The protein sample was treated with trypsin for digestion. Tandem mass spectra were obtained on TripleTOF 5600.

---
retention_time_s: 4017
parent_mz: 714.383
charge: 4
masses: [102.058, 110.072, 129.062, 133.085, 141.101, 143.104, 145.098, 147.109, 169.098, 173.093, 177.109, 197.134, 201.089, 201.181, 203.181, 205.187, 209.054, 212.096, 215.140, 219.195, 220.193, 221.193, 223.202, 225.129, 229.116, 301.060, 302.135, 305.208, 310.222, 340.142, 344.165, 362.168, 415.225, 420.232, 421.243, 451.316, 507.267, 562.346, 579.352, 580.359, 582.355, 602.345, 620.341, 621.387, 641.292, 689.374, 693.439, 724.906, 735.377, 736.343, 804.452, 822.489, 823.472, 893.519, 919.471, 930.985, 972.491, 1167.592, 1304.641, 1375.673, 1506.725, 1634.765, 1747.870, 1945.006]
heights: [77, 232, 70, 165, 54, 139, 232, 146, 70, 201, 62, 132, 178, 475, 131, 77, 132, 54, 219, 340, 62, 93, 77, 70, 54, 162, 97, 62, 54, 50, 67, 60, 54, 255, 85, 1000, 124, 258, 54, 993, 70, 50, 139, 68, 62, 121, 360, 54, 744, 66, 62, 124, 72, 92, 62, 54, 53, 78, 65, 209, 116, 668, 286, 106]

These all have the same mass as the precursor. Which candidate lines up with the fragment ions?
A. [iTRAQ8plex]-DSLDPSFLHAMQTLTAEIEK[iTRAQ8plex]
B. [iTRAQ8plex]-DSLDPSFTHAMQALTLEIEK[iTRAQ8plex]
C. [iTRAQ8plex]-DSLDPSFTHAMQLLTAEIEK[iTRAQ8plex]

The answer is C, [iTRAQ8plex]-DSLDPSFTHAMQLLTAEIEK[iTRAQ8plex].

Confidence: 99%
Explained peaks:
451.316	y1 +K[iTRAQ8plex]
580.359	y2 +E
693.439	y3 +I
822.489	y4 +E
893.519	y5 +A
420.232	b1 +[iTRAQ8plex]-D
507.267	b2 +S
735.377	b4 +LD
919.471	b6 +PS
1167.592	b8 +FT
1304.641	b9 +H
1375.673	b10 +A
1506.725	b11 +M
1634.765	b12 +Q
1747.870	b13 +L
930.985	b14(2+) +L
562.346	y2-18
602.345	b3-18
1945.006	b15-17
972.491	b15-18(2+)
145.098	internal-TA-28
173.093	internal-TA
215.140	internal-LT
229.116	internal-LD
302.135	internal-TAE
340.142	internal-HAM
110.072	immonium H